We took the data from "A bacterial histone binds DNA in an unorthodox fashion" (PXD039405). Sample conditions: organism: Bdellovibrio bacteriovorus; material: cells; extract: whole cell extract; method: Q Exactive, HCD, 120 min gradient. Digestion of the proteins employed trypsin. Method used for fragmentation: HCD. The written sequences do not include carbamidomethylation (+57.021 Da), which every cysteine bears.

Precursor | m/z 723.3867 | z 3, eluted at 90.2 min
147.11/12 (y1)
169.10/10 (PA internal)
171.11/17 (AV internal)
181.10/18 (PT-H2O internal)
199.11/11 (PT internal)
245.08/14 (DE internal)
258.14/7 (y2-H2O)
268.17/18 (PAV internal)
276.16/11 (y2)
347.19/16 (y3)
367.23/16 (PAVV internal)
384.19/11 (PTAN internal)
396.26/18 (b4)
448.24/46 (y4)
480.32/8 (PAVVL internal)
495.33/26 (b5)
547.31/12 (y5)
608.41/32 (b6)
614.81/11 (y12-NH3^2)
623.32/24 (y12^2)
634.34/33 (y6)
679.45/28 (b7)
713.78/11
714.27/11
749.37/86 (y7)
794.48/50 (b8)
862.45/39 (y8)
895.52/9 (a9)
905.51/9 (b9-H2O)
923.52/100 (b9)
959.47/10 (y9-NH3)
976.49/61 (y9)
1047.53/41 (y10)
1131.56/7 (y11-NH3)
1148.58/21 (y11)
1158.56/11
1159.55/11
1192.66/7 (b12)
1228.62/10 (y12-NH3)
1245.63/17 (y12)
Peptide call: KPAVVLADEPTANLDSVTAEK [0.99]
Elemental formula: C94H158N24O34
Mass error: +0.5 ppm
Cleavages seen: 17 of 20
Measured neutral mass: 2167.138 Da
Stretches of unproven order: K1-V4